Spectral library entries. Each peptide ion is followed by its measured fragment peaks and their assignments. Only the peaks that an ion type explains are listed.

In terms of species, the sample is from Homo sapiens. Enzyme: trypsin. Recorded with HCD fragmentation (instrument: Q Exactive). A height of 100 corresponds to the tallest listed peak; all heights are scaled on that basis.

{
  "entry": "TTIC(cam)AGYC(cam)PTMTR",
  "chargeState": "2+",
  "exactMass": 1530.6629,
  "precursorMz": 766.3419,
  "msms": [[985.4225, 100.0, "y8+"], [1056.4596, 84.7, "y9+"], [1216.4894, 72.6, "y10+"], [605.3082, 61.4, "y5+"], [171.1124, 58.0, "int PT-CO"], [203.1021, 50.3, "b2+"], [185.0917, 46.5, "b2-H2O+"], [298.1755, 40.5, "b3-H2O+"], [175.1189, 36.4, "y1+"], [133.0429, 31.6, "immonium C(cam)"], [289.0960, 23.1, "int C(cam)AG"], [928.4004, 23.0, "y7+"], [204.0818, 21.9, "int C(cam)A-CO"], [175.1069, 21.8, "a2+"], [232.0746, 19.9, "int C(cam)A"], [588.2834, 17.8, "y5-NH3+"], [136.0755, 14.7, "immonium Y"], [274.1213, 13.6, "int IC(cam)"], [187.1436, 12.2, "int TI-CO"], [276.1672, 10.6, "y2+"], [1329.5792, 10.3, "y11+"], [246.1273, 9.3, "int IC(cam)-CO"], [197.1284, 8.4, "int TI-H2O"], [158.0915, 7.0, "y1-NH3+"], [359.1392, 6.9, "int C(cam)PT"], [748.3148, 6.9, "y6-NH3+"], [407.2068, 6.6, "y3+"], [452.1582, 6.4, "int C(cam)AGY"], [431.1978, 6.2, "int PTMT"], [215.1385, 5.7, "int TI"], [181.0969, 5.3, "int PT-H2O"], [345.1583, 4.8, "int IC(cam)A"], [112.0869, 4.5, "immonium R-NH3"], [1199.4579, 4.0, "y10-NH3+"], [381.1228, 4.0, "int GYC(cam)"], [199.1072, 3.7, "int PT"], [259.1400, 3.6, "y2-NH3+"]]
}
Probability: 0.99

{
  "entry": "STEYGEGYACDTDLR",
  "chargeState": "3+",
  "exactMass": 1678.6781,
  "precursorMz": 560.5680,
  "msms": [[136.0755, 100.0, "immonium Y"], [288.2022, 97.9, "y2+"], [722.3152, 33.7, "y6+"], [175.1187, 25.5, "y1+"], [793.3507, 25.1, "y7+"], [504.2761, 23.6, "y4+"], [619.3091, 18.2, "y5+"], [171.0760, 14.3, "b2-H2O+"], [187.0710, 14.1, "int GE"], [244.0922, 12.0, "int GEG"], [193.0968, 11.6, "int YG-CO"], [300.1183, 10.3, "b3-H2O+"], [189.0865, 8.9, "b2+"], [161.0916, 8.8, "a2+"], [221.0916, 8.3, "int YG"], [271.1761, 7.5, "y2-NH3+"], [403.2301, 6.2, "y3+"], [147.0583, 6.1, "int AC-CO"], [158.0919, 5.7, "y1-NH3+"], [318.1276, 4.6, "b3+"], [1013.4338, 4.2, "y9+"], [775.3436, 4.2, "y7-H2O+"], [175.0530, 4.1, "int AC"], [706.2724, 3.8, "b7-H2O+"], [350.1332, 3.7, "int EYG"], [201.1232, 3.6, "int DL-CO"], [231.0977, 3.4, "int TE"], [332.1216, 3.4, "int EYG-H2O"], [217.0817, 3.1, "int DT"], [407.1561, 2.9, "int YGEG"], [159.0766, 2.8, "int GE-CO"], [219.0436, 2.7, "int CD"], [704.3072, 2.7, "y6-H2O+"], [229.1182, 2.6, "int DL"], [435.1168, 2.3, "int CDTD"], [520.2011, 2.1, "b5-H2O+"], [199.0715, 2.1, "int DT-H2O"], [956.4174, 2.1, "y8+"], [213.0870, 2.1, "int TE-H2O"], [290.0807, 2.0, "int ACD"], [191.0481, 1.3, "int CD-CO"], [386.2033, 1.2, "y3-NH3+"], [203.1025, 1.2, "int TE-CO"]]
}
Probability: 0.99

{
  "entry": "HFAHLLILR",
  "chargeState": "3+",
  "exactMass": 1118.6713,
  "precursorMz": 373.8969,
  "msms": [[86.0970, 100.0, "immonium L/I"], [110.0715, 88.6, "immonium H"], [175.1186, 35.0, "y1+"], [514.3705, 34.8, "y4+"], [401.2863, 23.9, "y3+"], [338.1602, 21.7, "b3-H2O+"], [285.1337, 18.2, "b2+"], [356.1704, 17.4, "b3+"], [493.2293, 16.0, "b4+"], [199.1801, 15.0, "int LL-CO"], [271.1756, 14.4, "y2-NH3+"], [247.1184, 12.5, "b4++"], [627.4582, 12.1, "y5+"], [227.1749, 11.5, "int LL"], [465.2342, 10.6, "a4+"], [288.2023, 10.4, "y2+"], [120.0808, 8.9, "immonium F"], [158.0919, 7.0, "y1-NH3+"], [257.1380, 5.3, "a2+"], [181.1081, 4.5, "int AH-CO"], [382.7594, 3.3, "y6++"], [209.1025, 3.2, "int AH"], [384.2609, 3.0, "y3-NH3+"], [251.1496, 2.7, "int HL"], [112.0870, 2.5, "immonium R-NH3"], [303.6611, 2.4, "b5++"], [606.3146, 2.3, "b5+"], [340.2584, 1.9, "int LLI"], [578.3204, 1.9, "a5+"], [223.1553, 1.7, "int HL-CO"], [328.1768, 1.6, "a3+"], [360.2017, 1.5, "b6++"]]
}
Probability: 0.99